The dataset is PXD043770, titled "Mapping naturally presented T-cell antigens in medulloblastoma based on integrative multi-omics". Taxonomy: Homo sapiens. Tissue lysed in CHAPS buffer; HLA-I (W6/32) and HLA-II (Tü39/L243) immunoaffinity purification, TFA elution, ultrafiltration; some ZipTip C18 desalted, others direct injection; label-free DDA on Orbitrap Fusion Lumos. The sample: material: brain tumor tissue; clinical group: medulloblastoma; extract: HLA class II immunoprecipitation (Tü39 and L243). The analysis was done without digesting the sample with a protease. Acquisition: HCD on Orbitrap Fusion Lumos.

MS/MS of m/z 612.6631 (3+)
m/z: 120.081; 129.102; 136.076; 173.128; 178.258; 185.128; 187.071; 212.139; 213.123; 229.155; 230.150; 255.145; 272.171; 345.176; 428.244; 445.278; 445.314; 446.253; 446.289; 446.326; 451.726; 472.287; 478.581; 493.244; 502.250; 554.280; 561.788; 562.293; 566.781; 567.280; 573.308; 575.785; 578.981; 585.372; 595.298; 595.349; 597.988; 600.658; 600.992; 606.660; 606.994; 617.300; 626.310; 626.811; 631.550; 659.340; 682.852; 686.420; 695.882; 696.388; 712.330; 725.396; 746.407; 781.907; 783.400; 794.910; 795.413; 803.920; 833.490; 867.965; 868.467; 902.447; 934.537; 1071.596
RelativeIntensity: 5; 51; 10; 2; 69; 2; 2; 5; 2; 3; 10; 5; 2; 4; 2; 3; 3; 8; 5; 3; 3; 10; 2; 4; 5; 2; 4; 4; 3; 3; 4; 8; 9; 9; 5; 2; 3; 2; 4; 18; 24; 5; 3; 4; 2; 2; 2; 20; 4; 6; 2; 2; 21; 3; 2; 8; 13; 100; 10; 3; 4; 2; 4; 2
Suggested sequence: TKDTYRHTFTLSLPR
Probability correct: 0.99
Bonds covered: 11 of 14
Protein: Macrophage colony-stimulating factor 1 receptor (CSF1R, P07333)
Protein's organism: Homo sapiens
Precursor neutral mass: 1834.967 Da
Stretches of unproven order: Y5-R6, S12-L13, P14-R15
Matched peaks:
803.92 y13^2
606.99 precursor-NH3^3
746.41 y12^2
686.42 y6
606.66 precursor-H2O^3
795.41 y13-NH3^2
230.15 b2
472.29 y4
833.49 y7
136.08 imm(Y)
585.37 y5
578.98 y14^3
794.91 y13-H2O^2
575.79 b9^2
696.39 y11^2+i
255.15 y2-NH3
120.08 imm(F)
617.30 b10-H2O^2
502.25 b8^2
212.14 b2-H2O
868.47 y14^2+i
345.18 b3
695.88 y11^2
626.81 b10^2+i
934.54 y8
493.24 b8-H2O^2
626.31 b10^2
867.97 y14^2
567.28 b9-H2O^2+i
451.73 b7^2
566.78 b9-H2O^2
902.45 b7
272.17 y2
682.85 b11^2
213.12 b2-NH3
1071.60 y9